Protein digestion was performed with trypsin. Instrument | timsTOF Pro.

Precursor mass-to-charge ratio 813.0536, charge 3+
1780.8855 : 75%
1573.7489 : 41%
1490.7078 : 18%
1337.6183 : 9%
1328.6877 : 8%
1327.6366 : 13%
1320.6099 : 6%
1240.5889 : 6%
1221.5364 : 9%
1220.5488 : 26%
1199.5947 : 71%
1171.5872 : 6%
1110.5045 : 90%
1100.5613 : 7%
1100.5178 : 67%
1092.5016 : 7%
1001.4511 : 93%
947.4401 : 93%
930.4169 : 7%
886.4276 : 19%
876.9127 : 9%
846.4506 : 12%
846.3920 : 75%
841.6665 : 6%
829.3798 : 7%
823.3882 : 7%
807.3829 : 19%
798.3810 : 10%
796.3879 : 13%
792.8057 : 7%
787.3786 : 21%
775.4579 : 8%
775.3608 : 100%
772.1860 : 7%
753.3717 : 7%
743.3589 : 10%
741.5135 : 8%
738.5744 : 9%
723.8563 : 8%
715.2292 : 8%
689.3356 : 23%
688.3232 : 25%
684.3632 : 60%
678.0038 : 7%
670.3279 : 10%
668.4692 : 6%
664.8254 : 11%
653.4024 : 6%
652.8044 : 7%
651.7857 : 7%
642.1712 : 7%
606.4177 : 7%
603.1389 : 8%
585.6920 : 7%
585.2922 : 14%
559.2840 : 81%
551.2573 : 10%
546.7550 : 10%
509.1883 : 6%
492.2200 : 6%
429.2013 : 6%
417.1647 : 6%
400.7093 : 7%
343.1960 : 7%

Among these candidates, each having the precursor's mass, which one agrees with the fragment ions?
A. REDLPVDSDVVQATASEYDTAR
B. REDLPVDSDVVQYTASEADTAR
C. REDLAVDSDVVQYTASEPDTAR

C = REDLAVDSDVVQYTASEPDTAR.

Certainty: 0.99
Fragment assignments: 775.36 (y7); 947.44 (y9); 1001.45 (b9); 1110.50 (y10); 559.28 (y5); 846.39 (y8); 1199.59 (b11); 1100.52 (b10); 684.36 (b6); 1573.75 (b14-H2O); 1220.55 (y11-H2O); 688.32 (y6); 787.38 (b14-H2O++); 807.38 (p-NH3+++); 886.43 (b8); 1490.71 (b13); 585.29 (b5); 1327.64 (b12); 796.39 (b14++); 546.76 (y10-H2O++); 670.33 (y6-H2O); 1221.54 (y11-NH3); 1337.62 (y12); 1092.50 (y10-H2O); 930.42 (y9-NH3); 823.39 (b15-NH3++); 829.38 (y8-NH3); 1171.59 (a11); 492.22 (b9-H2O++); 1320.61 (y12-NH3)